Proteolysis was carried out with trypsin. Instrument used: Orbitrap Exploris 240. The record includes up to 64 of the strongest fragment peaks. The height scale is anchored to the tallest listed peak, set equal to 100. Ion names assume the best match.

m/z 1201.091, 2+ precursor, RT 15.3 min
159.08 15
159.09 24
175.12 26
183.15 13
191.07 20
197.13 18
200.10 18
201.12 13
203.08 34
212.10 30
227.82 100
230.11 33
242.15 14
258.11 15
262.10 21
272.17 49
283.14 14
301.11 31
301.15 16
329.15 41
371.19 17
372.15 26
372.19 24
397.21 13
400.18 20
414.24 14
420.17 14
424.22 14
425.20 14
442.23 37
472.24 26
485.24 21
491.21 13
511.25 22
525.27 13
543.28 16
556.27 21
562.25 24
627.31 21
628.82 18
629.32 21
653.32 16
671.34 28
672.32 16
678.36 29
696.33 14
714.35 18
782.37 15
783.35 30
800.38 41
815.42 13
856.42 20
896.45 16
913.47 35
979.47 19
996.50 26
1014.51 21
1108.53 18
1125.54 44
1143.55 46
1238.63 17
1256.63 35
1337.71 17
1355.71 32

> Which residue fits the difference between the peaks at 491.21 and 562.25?
Gap of 71.04 observed, consistent with residue mass 71.04 for alanine (A).

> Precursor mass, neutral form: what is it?
It comes to 2400.167 Da, via (m/z − 1.00728) × 2.

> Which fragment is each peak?
191.07 [y2+ +GD]; 262.10 [y3+ +A]; 420.17 [y5+ +SA]; 491.21 [y6+ +A]; 562.25 [y7+ +A]; 200.10 [b2+ +QA]; 329.15 [b3+ +E]; 442.23 [b4+ +I]; 543.28 [b5+ +T]; 671.34 [b6+ +Q]; 800.38 [b7+ +E]; 913.47 [b8+ +L]; 1014.51 [b9+ +T]; 1143.55 [b10+ +E]; 1256.63 [b11+ +I]; 1355.71 [b12+ +V]; 424.22 [b4-H2O+]; 425.20 [b4-NH3+]; 525.27 [b5-H2O+]; 653.32 [b6-H2O+]; 782.37 [b7-H2O+]; 783.35 [b7-NH3+]; 996.50 [b9-H2O+]; 1125.54 [b10-H2O+]; 1238.63 [b11-H2O+]; 1337.71 [b12-H2O+]; 301.15 [a3+]; 414.24 [a4+]; 159.08 [int(AS)]; 212.10 [int(TQ-H2O)]; 230.11 [int(TQ)]; 258.11 [int(QE)]; 301.11 [int(GGAD)]; 371.19 [int(QEL)]; 472.24 [int(EITQ)]

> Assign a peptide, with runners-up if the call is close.
* QAEITQELTEIVGGADALAASAAGD (confidence 0.99)